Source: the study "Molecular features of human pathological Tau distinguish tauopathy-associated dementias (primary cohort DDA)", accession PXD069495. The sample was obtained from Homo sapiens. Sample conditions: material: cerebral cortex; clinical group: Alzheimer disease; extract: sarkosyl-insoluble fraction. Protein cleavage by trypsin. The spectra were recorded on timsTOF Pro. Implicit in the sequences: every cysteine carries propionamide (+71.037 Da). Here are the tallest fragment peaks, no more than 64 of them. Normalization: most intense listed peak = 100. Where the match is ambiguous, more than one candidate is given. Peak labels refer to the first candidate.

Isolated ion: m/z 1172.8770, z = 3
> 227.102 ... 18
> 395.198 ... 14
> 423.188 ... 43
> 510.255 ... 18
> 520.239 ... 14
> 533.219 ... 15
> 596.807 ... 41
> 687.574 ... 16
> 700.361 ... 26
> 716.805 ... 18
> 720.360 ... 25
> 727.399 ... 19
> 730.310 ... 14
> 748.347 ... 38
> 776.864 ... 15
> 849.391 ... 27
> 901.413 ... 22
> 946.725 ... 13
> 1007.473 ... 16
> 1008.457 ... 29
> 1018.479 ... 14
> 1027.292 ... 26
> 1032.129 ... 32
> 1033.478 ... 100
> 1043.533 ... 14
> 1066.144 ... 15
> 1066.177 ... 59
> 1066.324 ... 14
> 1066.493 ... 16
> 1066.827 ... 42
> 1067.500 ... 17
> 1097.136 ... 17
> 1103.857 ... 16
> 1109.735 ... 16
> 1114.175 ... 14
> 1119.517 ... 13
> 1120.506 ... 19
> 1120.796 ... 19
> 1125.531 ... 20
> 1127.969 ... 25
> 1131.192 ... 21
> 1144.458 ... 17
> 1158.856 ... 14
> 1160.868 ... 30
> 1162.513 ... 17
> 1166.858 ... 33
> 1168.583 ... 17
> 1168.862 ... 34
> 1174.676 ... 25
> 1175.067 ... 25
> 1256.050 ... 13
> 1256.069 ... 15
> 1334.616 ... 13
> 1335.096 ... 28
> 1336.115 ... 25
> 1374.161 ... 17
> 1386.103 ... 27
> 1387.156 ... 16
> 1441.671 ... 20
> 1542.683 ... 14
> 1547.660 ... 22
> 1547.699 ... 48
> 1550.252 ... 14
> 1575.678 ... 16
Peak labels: 1334.616 -> y(22)++; 1441.671 -> y(24)++; 1547.699 -> y(26)++; 423.188 -> b(4); 520.239 -> b(5); 748.347 -> b(7); 849.391 -> b(8); 1007.473 -> b(10); 1066.493 -> y(17)-H2O++; 720.360 -> a(7); 1166.858 -> parent-H2O+++
Candidate: TGYTPDITGTSCVDLNECNQAPKPCNFICK
Probability: 60%
Also possible: none found
Precursor neutral mass: 3515.609 Da